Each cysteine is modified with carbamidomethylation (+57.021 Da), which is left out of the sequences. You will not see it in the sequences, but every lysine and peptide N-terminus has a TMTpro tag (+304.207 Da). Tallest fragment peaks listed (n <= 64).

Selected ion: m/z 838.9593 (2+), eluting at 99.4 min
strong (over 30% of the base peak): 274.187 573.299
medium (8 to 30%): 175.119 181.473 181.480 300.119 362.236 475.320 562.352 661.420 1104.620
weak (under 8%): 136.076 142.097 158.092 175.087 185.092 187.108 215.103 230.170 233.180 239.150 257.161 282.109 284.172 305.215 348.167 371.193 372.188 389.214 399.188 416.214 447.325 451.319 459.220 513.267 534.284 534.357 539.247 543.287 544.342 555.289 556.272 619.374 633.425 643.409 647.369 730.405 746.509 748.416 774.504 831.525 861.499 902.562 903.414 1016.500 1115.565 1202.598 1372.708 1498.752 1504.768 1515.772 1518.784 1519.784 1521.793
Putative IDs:
1. GLSVLGASDPSDVR, probability 0.99
Mods: only the fixed ones
Source protein: Pleckstrin homology domain containing, family A member 5 (Plekha5, E9Q6H8)
Position in protein: 1088-1101
Taxon: Mus musculus
Neutral mass: 1675.904 Da
Ion assignments:
m/z 158.092: y1-NH3
m/z 175.119: y1
m/z 185.092: int(PS)
m/z 187.108: int(SV)
m/z 215.103: int(DV)
m/z 257.161: y2-NH3
m/z 274.187: y2
m/z 282.109: int(SDP-H2O)
m/z 300.119: int(SDP)
m/z 305.215: cleaved tag
m/z 362.236: b1
m/z 372.188: y3-NH3
m/z 389.214: y3
m/z 399.188: int(PSDV)
m/z 447.325: a2
m/z 459.220: y4-NH3
m/z 475.320: b2
m/z 534.357: a3
m/z 544.342: b3-H2O
m/z 555.289: y5-H2O
m/z 556.272: y5-NH3
m/z 562.352: b3
m/z 573.299: y5
m/z 633.425: a4
m/z 643.409: b4-H2O
m/z 661.420: b4
m/z 746.509: a5
m/z 774.504: b5
m/z 831.525: b6
m/z 902.562: b7
m/z 903.414: y9
m/z 1016.500: y10
m/z 1104.620: b9
m/z 1115.565: y11
m/z 1202.598: y12

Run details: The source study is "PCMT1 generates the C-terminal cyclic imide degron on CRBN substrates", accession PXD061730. Organisms in this study: Homo sapiens and Mus musculus. Recorded for this sample: run type: fraction series; material: hippocampus; tmt channels: wild type and Crbn knockout mice (4 each); fraction: 7. Proteolytic enzyme: trypsin. Spectra from Orbitrap Eclipse, fragmentation method HCD.